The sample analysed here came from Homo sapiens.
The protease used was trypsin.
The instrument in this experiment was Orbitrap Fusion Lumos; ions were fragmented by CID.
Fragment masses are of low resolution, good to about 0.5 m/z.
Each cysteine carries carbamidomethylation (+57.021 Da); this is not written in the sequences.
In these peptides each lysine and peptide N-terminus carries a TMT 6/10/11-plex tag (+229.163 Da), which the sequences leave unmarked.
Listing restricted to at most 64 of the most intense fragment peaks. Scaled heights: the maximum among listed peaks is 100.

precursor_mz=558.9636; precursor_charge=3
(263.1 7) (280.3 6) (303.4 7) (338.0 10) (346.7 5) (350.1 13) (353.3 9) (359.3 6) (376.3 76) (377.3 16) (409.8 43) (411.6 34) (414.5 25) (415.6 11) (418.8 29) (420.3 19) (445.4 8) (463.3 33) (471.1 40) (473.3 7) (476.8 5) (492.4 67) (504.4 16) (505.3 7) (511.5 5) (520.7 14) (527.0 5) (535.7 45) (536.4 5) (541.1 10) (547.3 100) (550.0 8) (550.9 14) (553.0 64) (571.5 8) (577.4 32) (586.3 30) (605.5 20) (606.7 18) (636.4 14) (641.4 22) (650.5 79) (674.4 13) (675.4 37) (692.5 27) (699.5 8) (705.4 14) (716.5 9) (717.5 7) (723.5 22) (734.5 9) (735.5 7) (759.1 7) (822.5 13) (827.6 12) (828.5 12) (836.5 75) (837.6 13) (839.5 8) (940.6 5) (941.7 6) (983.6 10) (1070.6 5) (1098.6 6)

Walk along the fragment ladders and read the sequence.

The precursor sits at m/z 558.9636 with charge 3+, so the neutral mass is 1673.869 Da.

Reading the y ions from the C-terminus, with water plus a proton (19.018) as the start:
y1 376.3: +357.3 = K(+229.16)
y2 463.3: +87.0 = S
y3 577.4: +114.1 = N
y4 692.5: +115.1 = D
y5 839.5: +147.0 = F
Intact peptide (MH+) less the final y ion: 835.4 = an unread stretch

Starting from a proton (1.007), the b series reads from the N-terminus:
b 473.3: +472.3 = tentatively D + Q, or E + N, or G + W, or R + S, after taking off the terminal +229.16, order unknown
b 636.4: +163.1 = Y
b 723.5: +87.1 = S
b 836.5: +113.0 = L/I
b 983.6: +147.1 = F
b 1098.6: +115.0 = D
From the last b ion to the whole peptide (MH+ - H2O): 558.3 = an unread stretch

So far the sequence reads [472.3]YSLFDNSK, with masses in place of the unread parts. I and L are not distinguished.

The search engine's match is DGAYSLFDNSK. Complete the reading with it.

The gap of 472.3 is [TMT6plex]-DGA, calculated 472.248.
Total: 1673.867 Da calculated, 1673.869 Da from the precursor.

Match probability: 0.99
Ions assigned:
m/z 346.7: y4++
m/z 353.3: b5-H2O++
m/z 359.3: y1-NH3
m/z 376.3: y1
m/z 377.3: y1 isotope
m/z 409.8: b6-H2O++
m/z 418.8: b6++
m/z 420.3: y5++
m/z 445.4: y2-H2O or a3
m/z 463.3: y2
m/z 473.3: b3
m/z 476.8: y6++
m/z 492.4: b7++
m/z 511.5: y7-H2O++
m/z 520.7: y7++
m/z 550.0: b8++
m/z 553.0: precursor-H2O+++
m/z 577.4: y3
m/z 636.4: b4
m/z 641.4: b10-H2O++
m/z 650.5: b10++
m/z 674.4: y4-H2O
m/z 675.4: y4-NH3
m/z 692.5: y4
m/z 705.4: b5-H2O
m/z 723.5: b5
m/z 822.5: y5-NH3
m/z 836.5: b6
m/z 837.6: b6 isotope
m/z 839.5: y5
m/z 983.6: b7
m/z 1098.6: b8